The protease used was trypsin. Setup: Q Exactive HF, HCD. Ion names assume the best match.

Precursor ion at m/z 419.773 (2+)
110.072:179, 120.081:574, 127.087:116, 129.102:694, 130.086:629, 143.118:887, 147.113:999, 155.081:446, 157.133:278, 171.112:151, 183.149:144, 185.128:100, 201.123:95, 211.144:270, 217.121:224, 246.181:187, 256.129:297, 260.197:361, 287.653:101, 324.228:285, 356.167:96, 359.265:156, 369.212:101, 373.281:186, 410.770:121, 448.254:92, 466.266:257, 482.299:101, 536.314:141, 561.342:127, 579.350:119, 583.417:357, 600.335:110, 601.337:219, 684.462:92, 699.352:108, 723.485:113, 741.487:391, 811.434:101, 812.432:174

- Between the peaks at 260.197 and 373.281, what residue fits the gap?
  The match is leucine or isoleucine (L/I): gap 113.084, residue mass 113.084.

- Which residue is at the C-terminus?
  It is lysine (K).

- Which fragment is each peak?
  147.113  y1
260.197  y2
373.281  y3
583.417  y5
684.462  y6
741.487  y7
155.081  b2
256.129  b3
466.266  b5
579.350  b6
129.102  y1-H2O
130.086  y1-NH3
448.254  b5-H2O
561.342  b6-H2O
127.087  a2
410.770  p-H2O^2
183.149  int(PI-CO)
211.144  int(PI)
324.228  int(PII)
369.212  int(GTPI)

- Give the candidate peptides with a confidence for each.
  1. PGTPIILK | confident

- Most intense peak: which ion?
  m/z 147.113 is identified as y1, representing the last residue (K), charge 1+.

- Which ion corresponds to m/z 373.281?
  Identity of m/z 373.281: y3 - the last 3 residues (ILK), charge 1+.

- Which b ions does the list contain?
  b2, b3, b5 and b6.